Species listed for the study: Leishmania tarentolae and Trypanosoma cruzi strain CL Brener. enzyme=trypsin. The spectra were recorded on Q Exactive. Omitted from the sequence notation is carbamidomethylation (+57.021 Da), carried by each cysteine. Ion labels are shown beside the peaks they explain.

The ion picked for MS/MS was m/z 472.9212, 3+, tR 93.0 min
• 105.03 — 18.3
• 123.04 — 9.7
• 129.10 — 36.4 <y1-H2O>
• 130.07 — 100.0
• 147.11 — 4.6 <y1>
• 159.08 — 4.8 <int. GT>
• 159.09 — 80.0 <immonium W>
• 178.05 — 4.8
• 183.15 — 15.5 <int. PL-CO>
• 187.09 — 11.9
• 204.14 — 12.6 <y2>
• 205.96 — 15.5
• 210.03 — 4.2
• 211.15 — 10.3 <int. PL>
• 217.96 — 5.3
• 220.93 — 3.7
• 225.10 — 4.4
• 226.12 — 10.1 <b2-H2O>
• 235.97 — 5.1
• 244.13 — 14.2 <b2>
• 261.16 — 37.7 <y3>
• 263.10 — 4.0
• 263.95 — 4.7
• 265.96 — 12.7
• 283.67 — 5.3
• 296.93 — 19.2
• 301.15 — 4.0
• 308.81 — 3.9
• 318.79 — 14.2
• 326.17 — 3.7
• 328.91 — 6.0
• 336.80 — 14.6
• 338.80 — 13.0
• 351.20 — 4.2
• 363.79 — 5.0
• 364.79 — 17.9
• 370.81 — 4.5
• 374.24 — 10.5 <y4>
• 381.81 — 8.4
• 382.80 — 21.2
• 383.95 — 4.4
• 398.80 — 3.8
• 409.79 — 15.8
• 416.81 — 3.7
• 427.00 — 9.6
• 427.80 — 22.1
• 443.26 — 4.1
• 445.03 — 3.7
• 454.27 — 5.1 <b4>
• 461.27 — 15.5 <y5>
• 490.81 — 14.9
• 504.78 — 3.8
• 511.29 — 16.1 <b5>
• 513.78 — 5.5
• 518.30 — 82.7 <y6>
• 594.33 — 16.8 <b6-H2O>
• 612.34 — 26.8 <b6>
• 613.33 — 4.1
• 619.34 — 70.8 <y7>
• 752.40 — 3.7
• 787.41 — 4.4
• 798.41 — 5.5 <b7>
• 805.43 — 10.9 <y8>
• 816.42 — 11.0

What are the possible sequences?
KDPLGTWTGSLGGK (confident)

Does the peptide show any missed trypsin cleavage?
Missed cleavage count: 1; located after K1.

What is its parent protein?
40S ribosomal protein S10, putative (Tc00.1047053506679.140, Q4E088, Trypanosoma cruzi), residues 27 to 40.

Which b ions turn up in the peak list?
b2, b4, b5, b6 and b7.

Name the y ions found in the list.
y1, y2, y3, y4, y5, y6, y7 and y8.